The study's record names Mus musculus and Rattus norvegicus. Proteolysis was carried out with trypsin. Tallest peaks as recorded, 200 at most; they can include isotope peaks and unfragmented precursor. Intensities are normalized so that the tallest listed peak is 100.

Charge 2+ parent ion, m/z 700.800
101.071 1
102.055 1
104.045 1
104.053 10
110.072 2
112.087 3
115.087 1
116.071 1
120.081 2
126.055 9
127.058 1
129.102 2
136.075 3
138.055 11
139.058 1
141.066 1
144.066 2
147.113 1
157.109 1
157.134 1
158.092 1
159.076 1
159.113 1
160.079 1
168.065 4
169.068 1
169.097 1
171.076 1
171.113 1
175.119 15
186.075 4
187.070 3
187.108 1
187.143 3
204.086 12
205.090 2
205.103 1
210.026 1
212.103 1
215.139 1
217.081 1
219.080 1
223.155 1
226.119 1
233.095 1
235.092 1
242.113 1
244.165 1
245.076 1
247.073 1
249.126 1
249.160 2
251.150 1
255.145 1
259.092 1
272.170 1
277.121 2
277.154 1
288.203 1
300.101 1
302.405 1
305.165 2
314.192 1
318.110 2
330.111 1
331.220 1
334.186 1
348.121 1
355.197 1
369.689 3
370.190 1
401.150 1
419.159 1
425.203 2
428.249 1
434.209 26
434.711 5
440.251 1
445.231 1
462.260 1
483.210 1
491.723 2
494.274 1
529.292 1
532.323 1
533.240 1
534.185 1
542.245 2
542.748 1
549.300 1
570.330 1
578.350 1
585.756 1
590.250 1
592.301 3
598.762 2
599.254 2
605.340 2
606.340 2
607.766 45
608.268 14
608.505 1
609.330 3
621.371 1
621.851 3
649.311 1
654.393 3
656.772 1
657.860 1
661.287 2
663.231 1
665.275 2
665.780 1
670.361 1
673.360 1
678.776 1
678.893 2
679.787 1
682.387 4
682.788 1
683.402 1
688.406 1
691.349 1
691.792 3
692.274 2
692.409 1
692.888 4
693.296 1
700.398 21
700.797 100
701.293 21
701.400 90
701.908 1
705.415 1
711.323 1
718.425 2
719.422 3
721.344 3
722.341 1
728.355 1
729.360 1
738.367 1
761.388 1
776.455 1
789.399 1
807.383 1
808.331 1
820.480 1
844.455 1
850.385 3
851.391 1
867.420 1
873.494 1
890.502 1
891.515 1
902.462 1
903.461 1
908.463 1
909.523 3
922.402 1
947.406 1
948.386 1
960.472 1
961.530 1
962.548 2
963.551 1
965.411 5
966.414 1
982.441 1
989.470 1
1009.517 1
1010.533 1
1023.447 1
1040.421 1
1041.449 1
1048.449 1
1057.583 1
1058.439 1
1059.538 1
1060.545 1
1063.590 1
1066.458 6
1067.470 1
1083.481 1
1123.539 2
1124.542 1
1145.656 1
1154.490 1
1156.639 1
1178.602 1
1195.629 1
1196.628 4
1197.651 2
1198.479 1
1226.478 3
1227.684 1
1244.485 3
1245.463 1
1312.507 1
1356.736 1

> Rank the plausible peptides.
ADMTDEEFMRR, probability 99%

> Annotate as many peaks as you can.
prec++ 700.797; y9++ 607.766; y6++ 434.209; prec++ isotope 701.293; y1 175.119; y9++ isotope 608.268; M immonium 104.053; y8-NH3 1066.458; y7-NH3 965.411; y6++ isotope 434.711; prec-H2O++ 691.792; y4-NH3 592.301; y5++ 369.689; b2 187.070; y6-NH3 850.385; R-NH3 immonium 112.087; b10 1226.478; y5-NH3 721.344; y4 609.330; y8++ 542.245; y7++ 491.723; y9-H2O++ 598.762; F immonium 120.081; y6-H2O++ 425.203; y10++ 665.275; b3 318.110; prec-NH3++ 692.274; y9-NH3++ 599.254; EF internal 277.121; y3-NH3 445.231; y8-NH3 isotope 1067.470; a2 159.076; DMT internal 348.121; MT internal 233.095; DMT-H2O internal 330.111; y6 867.420; DM-CO internal 219.080; b4 419.159; y7 982.441; y10-NH3++ 656.772; y2-NH3 314.192; TD internal 217.081; y8 1083.481; y7-NH3 isotope 966.414; EF-CO internal 249.126; y5 738.367; y5++ isotope 370.190; b4-H2O 401.150; y7-NH3++ 483.210; y1-NH3 158.092; y1-H2O 157.109; y10++ isotope 665.780; DM internal 247.073; y5-NH3 isotope 722.341; y3 462.260; a10 1198.479; E immonium 102.055; y8++ isotope 542.748; y6-NH3 isotope 851.391; b5 534.185; b6 663.231; MT-CO internal 205.103; DE internal 245.076; b3-H2O 300.101; y2 331.220; EE internal 259.092; y10-NH3 1312.507; y8-H2O++ 533.240

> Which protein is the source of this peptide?
Protein bassoon (Bsn, O88737, Mus musculus), residues 849 to 859 (not unique: other genes encoding it, 1).

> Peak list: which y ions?
y1, y2, y3, y4, y5, y6, y7, y8, y9 and y10.

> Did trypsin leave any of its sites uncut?
Number missed: 1, directly after R10.